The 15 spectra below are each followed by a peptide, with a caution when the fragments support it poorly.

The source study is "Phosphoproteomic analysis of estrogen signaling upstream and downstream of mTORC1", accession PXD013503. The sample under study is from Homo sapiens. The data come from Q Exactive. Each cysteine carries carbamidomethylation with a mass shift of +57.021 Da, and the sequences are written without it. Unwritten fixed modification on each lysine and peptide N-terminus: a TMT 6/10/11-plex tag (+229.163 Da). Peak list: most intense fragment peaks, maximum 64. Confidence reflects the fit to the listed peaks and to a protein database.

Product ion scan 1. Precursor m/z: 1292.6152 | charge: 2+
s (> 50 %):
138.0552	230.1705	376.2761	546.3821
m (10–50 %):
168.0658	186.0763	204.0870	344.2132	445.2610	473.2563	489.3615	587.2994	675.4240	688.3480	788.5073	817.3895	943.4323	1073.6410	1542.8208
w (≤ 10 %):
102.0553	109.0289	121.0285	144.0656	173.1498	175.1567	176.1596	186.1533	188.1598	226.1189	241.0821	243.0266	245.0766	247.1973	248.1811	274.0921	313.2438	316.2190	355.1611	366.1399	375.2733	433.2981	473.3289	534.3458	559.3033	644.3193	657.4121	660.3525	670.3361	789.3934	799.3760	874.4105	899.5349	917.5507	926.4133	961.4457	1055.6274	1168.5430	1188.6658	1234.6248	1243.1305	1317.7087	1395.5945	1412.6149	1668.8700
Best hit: NENTEGS[Phospho]PQEDGVELEGLK isolated at M+1 0.99
From protein: DNA topoisomerase 2-alpha (TOP2A, P11388); Taxon: Homo sapiens; Stretches of unproven order: P8-Q9, G12-V13
Peak annotations: 230.1705 (cleaved tag), 376.2761 (y1), 546.3821 (y3), 943.4323 (b7-H3PO4), 1073.6410 (y8), 817.3895 (b5), 473.2563 (b2), 344.2132 (b1), 587.2994 (b3), 675.4240 (y4), 788.5073 (y5), 688.3480 (b4), 1542.8208 (y12), 489.3615 (y2), 445.2610 (a2), 1412.6149 (b11-H3PO4), 874.4105 (b6), 1188.6658 (y9), 660.3525 (a4), 917.5507 (y6), 1243.1305 (parent-H3PO4++), 316.2190 (a1), 1055.6274 (y8-H2O), 789.3934 (a5), 1317.7087 (y10), 102.0553 (imm E), 1168.5430 (b9-H3PO4), 799.3760 (b5-H2O), 670.3361 (b4-H2O), 657.4121 (y4-H2O), 899.5349 (y6-H2O), 559.3033 (a3), 355.1611 (int. PQE), 226.1189 (int. PQ), 245.0766 (int. ED), 1668.8700 (y14-H3PO4)

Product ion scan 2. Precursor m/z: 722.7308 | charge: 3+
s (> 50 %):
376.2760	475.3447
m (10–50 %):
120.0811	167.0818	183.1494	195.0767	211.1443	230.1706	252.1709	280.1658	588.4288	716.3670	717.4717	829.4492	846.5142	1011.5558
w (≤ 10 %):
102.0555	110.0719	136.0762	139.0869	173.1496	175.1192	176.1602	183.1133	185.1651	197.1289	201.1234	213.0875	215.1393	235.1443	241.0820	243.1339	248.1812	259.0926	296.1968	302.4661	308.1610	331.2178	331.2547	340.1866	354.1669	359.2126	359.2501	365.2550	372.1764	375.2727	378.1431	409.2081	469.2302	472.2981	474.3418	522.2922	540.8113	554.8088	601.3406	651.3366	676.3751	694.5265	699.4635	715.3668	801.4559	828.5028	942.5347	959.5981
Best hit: ELEDLLS[Phospho]PLEELVK isolated at M+1 0.99
From protein: Nuclear pore glycoprotein p62 (NUP62, P37198); Taxon: Homo sapiens; Stretches of unproven order: S7-P8
Peak annotations: 376.2760 (y1), 475.3447 (y2), 716.3670 (b4), 588.4288 (y3), 829.4492 (b5), 183.1494 (int. PL-CO), 230.1706 (cleaved tag), 717.4717 (y4), 846.5142 (y5), 211.1443 (int. PL), 1011.5558 (b7-H3PO4), 340.1866 (int. PLE), 259.0926 (int. EE), 942.5347 (b6), 601.3406 (b3), 469.2302 (int. PLEE), 241.0820 (int. EE-H2O), 102.0555 (imm E), 243.1339 (int. LE), 359.2126 (b1), 472.2981 (b2), 699.4635 (y4-H2O), 372.1764 (int. LEE), 215.1393 (int. LE-CO), 828.5028 (y5-H2O), 378.1431 (int. LS[Phospho]P), 959.5981 (y6), 522.2922 (y11+++), 354.1669 (int. LEE-H2O), 801.4559 (a5), 331.2178 (a1)

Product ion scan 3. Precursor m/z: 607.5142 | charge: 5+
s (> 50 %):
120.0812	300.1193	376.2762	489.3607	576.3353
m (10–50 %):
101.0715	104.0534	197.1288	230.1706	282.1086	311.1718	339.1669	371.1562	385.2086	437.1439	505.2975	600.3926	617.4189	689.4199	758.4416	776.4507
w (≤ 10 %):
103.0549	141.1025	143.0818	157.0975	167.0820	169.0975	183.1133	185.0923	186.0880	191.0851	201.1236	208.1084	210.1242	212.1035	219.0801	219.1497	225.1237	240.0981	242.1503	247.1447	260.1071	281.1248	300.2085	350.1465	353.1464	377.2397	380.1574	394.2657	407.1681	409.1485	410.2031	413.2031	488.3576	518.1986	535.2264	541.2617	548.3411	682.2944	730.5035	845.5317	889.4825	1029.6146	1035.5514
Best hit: not identified

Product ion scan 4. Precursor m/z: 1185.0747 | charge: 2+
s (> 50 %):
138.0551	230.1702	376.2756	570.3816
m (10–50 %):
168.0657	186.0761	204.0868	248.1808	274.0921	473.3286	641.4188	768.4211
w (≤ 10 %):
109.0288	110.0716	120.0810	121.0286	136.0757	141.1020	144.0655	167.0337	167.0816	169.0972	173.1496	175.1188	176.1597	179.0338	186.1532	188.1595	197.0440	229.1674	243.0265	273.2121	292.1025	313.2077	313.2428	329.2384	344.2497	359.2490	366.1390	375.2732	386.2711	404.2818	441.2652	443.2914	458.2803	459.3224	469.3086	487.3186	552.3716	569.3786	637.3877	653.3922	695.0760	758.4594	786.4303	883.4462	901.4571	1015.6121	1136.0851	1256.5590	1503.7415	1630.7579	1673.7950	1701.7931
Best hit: RTPS[Phospho]DDEEDNLFAPPK 0.75; RT[Phospho]PSDDEEDNLFAPPK 0.20
Too few site-determining ions to place the modification firmly.
Peak annotations (best match): 570.3816 (y3), 376.2756 (y1), 230.1702 (cleaved tag), 473.3286 (y2), 641.4188 (y4), 768.4211 (b5-H3PO4), 1256.5590 (b9-H3PO4), 386.2711 (b1), 552.3716 (y3-H2O), 883.4462 (b6-H3PO4), 1701.7931 (b13-H3PO4), 469.3086 (b2-H2O), 487.3186 (b2), 1136.0851 (parent-H3PO4++), 1015.6121 (y7), 120.0810 (imm F), 1630.7579 (b12-H3PO4), 459.3224 (a2), 653.3922 (b4-H3PO4), 359.2490 (y1-NH3), 1503.7415 (y11)

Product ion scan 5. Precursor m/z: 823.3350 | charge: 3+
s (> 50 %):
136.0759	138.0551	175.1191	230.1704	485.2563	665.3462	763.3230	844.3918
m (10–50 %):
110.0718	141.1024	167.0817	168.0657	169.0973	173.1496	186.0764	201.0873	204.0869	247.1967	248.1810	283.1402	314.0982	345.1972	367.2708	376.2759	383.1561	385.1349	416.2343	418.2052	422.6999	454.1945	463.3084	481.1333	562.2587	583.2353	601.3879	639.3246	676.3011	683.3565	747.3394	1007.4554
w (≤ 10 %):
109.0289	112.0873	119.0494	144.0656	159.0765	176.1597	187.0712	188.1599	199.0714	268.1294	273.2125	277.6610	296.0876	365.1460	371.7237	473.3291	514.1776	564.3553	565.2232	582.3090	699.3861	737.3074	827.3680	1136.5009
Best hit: DAS[Phospho]PTPS[Phospho]TDAEYPANGSGADR 0.45; DAS[Phospho]PTPST[Phospho]DAEYPANGSGADR 0.30; DAS[Phospho]PT[Phospho]PSTDAEYPANGSGADR 0.20
Too few site-determining ions to place the modification firmly.
From protein: Cytoplasmic protein NCK2 (NCK2, O43639); Taxon: Homo sapiens
Peak annotations (best match): 844.3918 (y9), 230.1704 (cleaved tag), 763.3230 (b5-H2O), 136.0759 (imm Y), 175.1191 (y1), 485.2563 (b3-H3PO4), 683.3565 (b5-H3PO4), 676.3011 (y7), 141.1024 (int. PA-CO), 562.2587 (y6), 345.1972 (b1), 169.0973 (int. PA), 747.3394 (y8), 583.2353 (b3), 201.0873 (int. AE), 422.6999 (y9++), 481.1333 (int. PS[Phospho]TD), 416.2343 (b2), 1007.4554 (y10), 283.1402 (int. PAN), 418.2052 (y4), 827.3680 (y9-NH3), 187.0712 (int. DA), 582.3090 (b4-H3PO4), 112.0873 (imm R-NH3), 159.0765 (int. DA-CO), 1136.5009 (y11), 565.2232 (b3-H2O)

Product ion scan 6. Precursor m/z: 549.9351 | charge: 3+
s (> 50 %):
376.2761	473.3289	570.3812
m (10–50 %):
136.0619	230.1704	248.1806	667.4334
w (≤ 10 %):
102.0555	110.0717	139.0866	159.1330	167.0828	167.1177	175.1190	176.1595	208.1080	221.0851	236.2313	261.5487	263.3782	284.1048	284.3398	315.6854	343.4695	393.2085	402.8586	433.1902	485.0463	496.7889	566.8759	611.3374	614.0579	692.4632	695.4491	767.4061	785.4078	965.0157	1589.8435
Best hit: no reliable match

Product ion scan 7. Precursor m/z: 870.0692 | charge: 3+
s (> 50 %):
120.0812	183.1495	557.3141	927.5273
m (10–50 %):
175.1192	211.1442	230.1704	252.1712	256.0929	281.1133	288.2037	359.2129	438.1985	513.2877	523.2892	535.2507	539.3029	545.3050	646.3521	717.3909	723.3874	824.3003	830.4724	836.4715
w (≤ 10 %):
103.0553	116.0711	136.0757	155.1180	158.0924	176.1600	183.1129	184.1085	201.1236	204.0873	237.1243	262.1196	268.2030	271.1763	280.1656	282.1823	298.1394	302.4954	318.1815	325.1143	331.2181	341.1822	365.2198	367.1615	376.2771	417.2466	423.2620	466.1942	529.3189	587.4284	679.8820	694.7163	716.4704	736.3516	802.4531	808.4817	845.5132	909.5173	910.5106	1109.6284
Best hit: unassigned

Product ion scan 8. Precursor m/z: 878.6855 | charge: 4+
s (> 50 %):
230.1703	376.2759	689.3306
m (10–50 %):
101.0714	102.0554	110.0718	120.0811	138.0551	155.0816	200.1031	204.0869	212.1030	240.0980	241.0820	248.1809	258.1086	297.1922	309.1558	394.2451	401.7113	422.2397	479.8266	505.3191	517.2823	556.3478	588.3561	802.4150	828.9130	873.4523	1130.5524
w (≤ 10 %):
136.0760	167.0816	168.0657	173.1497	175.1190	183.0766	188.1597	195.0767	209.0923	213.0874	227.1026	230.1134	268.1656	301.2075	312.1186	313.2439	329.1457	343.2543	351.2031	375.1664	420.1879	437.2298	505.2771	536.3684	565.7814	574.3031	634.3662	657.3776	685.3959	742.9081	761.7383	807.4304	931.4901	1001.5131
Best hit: not identified

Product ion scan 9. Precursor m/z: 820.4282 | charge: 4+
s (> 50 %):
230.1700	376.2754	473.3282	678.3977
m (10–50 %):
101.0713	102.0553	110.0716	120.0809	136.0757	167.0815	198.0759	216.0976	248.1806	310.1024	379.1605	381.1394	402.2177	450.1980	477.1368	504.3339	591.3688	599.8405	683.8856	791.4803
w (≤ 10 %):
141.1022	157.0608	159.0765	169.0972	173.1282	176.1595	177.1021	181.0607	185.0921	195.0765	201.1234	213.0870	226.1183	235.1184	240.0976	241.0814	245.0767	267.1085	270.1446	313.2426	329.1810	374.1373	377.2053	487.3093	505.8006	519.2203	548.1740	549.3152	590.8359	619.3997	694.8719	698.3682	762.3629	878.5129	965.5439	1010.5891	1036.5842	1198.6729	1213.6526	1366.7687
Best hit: none found

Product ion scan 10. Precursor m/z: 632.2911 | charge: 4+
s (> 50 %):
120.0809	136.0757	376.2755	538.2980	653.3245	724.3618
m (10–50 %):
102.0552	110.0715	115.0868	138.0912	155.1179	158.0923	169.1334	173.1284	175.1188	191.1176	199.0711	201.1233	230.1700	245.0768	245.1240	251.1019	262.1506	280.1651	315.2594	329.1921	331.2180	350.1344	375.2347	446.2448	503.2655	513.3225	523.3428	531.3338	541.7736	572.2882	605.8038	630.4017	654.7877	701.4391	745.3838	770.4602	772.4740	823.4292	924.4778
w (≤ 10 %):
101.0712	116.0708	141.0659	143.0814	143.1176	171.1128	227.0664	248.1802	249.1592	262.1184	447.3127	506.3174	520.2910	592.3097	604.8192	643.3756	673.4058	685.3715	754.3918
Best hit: TDGS[Phospho]IS[Phospho]GDRQPVTVADYISR 0.95
From protein: RNA-binding protein FXR2 (FXR2, P51116); Taxon: Homo sapiens; Stretches of unproven order: S4-V12
Peak annotations: 538.2980 (y4), 136.0757 (imm Y), 653.3245 (y5), 724.3618 (y6), 230.1700 (cleaved tag), 175.1188 (y1), 375.2347 (y3), 262.1506 (y2), 924.4778 (y8), 446.2448 (b2), 572.2882 (b4-H3PO4), 823.4292 (y7), 503.2655 (b3), 245.1240 (y2-NH3), 331.2180 (b1), 158.0923 (y1-NH3), 350.1344 (int. ADY), 654.7877 (b10-H3PO4++), 101.0712 (imm Q), 520.2910 (y4-H2O), 685.3715 (b5-H3PO4)

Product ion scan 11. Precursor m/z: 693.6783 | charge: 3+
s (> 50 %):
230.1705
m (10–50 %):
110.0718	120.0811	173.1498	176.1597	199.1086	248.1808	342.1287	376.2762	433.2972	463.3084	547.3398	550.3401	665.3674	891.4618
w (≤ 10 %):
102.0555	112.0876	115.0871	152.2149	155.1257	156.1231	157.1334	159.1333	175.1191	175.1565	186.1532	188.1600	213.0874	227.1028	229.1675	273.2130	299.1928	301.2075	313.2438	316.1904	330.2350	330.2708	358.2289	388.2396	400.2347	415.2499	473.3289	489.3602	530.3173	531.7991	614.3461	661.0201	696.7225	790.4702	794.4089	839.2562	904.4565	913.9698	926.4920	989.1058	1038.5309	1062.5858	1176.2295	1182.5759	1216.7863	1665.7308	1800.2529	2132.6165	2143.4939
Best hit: ASSRVS[Phospho]GSFPEDSSK 0.95
From protein: Syntaxin-7 (STX7, O15400); Taxon: Homo sapiens; Stretches of unproven order: S3-R4, V5-S6, G7-S8
Peak annotations: 230.1705 (cleaved tag), 550.3401 (y3), 891.4618 (y6), 376.2762 (y1), 120.0811 (imm F), 665.3674 (y4), 463.3084 (y2), 342.1287 (int. PED), 794.4089 (y5), 301.2075 (b1), 400.2347 (b6-H3PO4++), 273.2130 (a1), 102.0555 (imm E), 112.0876 (imm R-NH3), 661.0201 (parent-H3PO4+++), 388.2396 (b2), 614.3461 (b4-NH3), 1038.5309 (y7), 1182.5759 (y9), 316.1904 (b4++)

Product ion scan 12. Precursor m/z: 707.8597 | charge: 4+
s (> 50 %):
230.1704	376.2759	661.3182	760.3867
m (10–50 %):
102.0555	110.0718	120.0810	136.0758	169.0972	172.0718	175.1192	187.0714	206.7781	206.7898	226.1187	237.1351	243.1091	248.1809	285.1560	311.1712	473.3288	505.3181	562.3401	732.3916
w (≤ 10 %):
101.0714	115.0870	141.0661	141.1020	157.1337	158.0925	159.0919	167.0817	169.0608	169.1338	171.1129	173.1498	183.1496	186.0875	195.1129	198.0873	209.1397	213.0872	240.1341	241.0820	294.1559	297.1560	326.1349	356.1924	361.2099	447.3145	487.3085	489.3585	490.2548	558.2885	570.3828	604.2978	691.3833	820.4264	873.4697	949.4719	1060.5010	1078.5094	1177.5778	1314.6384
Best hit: MENGVLGNALEGVHVEEEEGEK isolated at M+1 0.99
From protein: Nuclear autoantigenic sperm protein (NASP, P49321); Taxon: Homo sapiens; Stretches of unproven order: G7-V13
Peak annotations: 376.2759 (y1), 661.3182 (b4), 230.1704 (cleaved tag), 760.3867 (b5), 110.0718 (imm H), 562.3401 (y3), 102.0555 (imm E), 732.3916 (a5), 243.1091 (int. GNA), 237.1351 (int. VH), 505.3181 (y2), 172.0718 (int. NG), 285.1560 (int. LGN), 187.0714 (int. EG), 691.3833 (y4), 209.1397 (int. VH-CO), 1078.5094 (y7), 361.2099 (b1), 604.2978 (b3), 1177.5778 (y8), 171.1129 (int. LG), 294.1559 (int. GVH), 873.4697 (b6), 158.0925 (int. NA-CO), 356.1924 (int. LGNA), 490.2548 (b2), 186.0875 (int. NA), 169.0608 (int. EG-H2O), 1314.6384 (y9), 949.4719 (y6), 820.4264 (y5), 487.3085 (y2-H2O), 1060.5010 (y7-H2O)

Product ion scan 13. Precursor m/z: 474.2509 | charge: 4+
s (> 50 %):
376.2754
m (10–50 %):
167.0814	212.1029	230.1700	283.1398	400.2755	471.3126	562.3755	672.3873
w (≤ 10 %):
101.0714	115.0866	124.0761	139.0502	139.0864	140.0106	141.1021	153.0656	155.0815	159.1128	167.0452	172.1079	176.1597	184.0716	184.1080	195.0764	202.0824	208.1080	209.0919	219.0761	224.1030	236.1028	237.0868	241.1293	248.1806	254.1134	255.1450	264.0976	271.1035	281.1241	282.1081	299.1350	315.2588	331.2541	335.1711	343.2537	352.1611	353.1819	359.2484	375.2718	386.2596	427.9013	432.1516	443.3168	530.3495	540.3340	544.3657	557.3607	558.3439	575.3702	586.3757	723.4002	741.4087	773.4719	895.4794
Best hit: LGASNS[Phospho]PGQPNSVK 0.99
From protein: RNA-binding protein 25 (RBM25, P49756); Taxon: Homo sapiens; Stretches of unproven order: S6-Q9, P10-N11, S12-V13
Peak annotations: 376.2754 (y1), 230.1700 (cleaved tag), 471.3126 (b3), 400.2755 (b2), 212.1029 (int. PN), 672.3873 (b5), 562.3755 (y3), 283.1398 (int. PGQ), 558.3439 (b4), 741.4087 (b6-H3PO4), 443.3168 (a3), 101.0714 (imm Q), 281.1241 (int. PNS-H2O), 343.2537 (b1), 299.1350 (int. PNS), 184.0716 (int. SN-H2O), 202.0824 (int. SN), 184.1080 (int. PN-CO), 155.0815 (int. PG), 540.3340 (b4-H2O), 773.4719 (y5), 315.2588 (a1), 359.2484 (y1-NH3), 530.3495 (a4), 544.3657 (y3-H2O), 895.4794 (b8-H3PO4)

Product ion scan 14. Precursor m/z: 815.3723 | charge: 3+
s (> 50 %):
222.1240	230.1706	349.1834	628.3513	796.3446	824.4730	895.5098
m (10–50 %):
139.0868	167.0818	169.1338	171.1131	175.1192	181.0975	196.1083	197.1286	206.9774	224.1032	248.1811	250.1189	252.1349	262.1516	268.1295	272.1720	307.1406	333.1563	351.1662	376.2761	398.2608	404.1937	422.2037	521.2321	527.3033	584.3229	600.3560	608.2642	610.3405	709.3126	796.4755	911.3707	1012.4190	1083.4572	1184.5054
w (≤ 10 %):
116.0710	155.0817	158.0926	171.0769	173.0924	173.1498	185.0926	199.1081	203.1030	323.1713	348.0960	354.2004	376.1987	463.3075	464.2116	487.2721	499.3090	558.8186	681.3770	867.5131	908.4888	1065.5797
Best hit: PAETPVATS[Phospho]PTATDSTSGDSSR 0.85; PAETPVAT[Phospho]SPTATDSTSGDSSR 0.10
Too few site-determining ions to place the modification firmly.
From protein: UV excision repair protein RAD23 homolog B (RAD23B, P54727); Taxon: Homo sapiens; Stretches of unproven order: P1-A2, P5-V6, T8-P10
Peak annotations (best match): 628.3513 (b4), 824.4730 (b6), 349.1834 (y3), 230.1706 (cleaved tag), 895.5098 (b7), 796.3446 (y8), 527.3033 (b3), 610.3405 (b4-H2O), 175.1192 (y1), 608.2642 (y6), 1012.4190 (y10), 911.3707 (y9), 796.4755 (a6), 181.0975 (int. TP-H2O), 1184.5054 (y12), 398.2608 (b2), 1083.4572 (y11), 169.1338 (int. PV-CO), 709.3126 (y7), 521.2321 (y5), 171.1131 (int. VA), 197.1286 (int. PV), 262.1516 (y2), 600.3560 (a4), 199.1081 (int. TP), 867.5131 (a7), 155.0817 (int. AT-H2O), 158.0926 (y1-NH3), 499.3090 (a3), 1065.5797 (b9-H3PO4), 173.0924 (int. AT), 464.2116 (y4)

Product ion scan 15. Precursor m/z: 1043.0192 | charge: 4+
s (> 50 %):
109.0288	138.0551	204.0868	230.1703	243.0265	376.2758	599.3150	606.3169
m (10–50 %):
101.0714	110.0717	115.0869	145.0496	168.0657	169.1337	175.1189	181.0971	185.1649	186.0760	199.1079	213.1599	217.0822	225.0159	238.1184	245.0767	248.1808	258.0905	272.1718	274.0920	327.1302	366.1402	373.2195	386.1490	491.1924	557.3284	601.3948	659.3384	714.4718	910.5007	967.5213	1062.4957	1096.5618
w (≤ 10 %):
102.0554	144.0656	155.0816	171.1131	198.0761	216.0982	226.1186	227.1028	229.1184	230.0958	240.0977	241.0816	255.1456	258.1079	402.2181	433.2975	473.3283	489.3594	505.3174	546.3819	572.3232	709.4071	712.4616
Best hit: no confident match